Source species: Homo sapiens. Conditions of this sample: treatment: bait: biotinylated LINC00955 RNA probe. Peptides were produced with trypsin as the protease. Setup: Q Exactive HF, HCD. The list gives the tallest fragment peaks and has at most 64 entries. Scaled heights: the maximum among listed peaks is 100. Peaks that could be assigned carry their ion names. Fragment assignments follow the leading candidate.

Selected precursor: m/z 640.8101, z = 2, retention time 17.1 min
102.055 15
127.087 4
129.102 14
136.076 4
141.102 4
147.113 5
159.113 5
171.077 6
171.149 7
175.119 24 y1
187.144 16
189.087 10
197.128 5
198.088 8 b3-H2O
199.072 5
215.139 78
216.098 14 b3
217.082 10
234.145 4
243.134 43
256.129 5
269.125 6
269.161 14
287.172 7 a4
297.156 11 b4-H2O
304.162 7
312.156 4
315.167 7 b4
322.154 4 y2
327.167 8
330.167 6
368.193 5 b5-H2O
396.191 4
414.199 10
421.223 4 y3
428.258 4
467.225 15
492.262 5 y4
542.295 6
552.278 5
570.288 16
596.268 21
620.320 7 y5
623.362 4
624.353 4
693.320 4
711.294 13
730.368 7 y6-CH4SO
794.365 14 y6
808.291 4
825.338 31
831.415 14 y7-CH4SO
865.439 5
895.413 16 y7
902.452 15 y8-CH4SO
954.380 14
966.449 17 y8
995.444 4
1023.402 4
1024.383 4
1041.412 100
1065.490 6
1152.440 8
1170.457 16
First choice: AGSVATC[Propionamide]QAVM[Oxidation]R (confidence 0.90)
Mods: propionamide on C7 and oxidation on M11 | Monoisotopic mass: 1279.6013 Da | Intensity explained: 23% | Bond coverage: 9 of 11 | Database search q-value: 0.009 | Protein: Pre-mRNA-processing factor 6 (PRPF6, O94906) | Location: 516-527 | Taxon: Homo sapiens